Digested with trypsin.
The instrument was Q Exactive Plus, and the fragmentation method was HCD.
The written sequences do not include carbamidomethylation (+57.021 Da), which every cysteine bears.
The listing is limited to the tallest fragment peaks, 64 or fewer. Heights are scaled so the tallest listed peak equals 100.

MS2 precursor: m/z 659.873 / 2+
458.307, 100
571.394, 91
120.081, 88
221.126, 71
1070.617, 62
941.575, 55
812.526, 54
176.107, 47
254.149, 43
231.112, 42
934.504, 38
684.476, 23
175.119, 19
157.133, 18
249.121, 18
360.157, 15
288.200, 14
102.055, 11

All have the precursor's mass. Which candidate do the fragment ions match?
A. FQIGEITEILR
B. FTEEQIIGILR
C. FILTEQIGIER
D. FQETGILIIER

Selected: B, FTEEQIIGILR. Count of matched b and y ions: 2 for A, 9 for B, 1 for C and 1 for D.

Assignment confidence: secure
Identified fragments: 458.307 y4 | 571.394 y5 | 120.081 Imm-F | 221.126 a2 | 1070.617 y9 | 941.575 y8 | 812.526 y7 | 231.112 b2-H2O | 684.476 y6 | 175.119 y1 | 249.121 b2 | 360.157 b3-H2O | 288.200 y2 | 102.055 Imm-E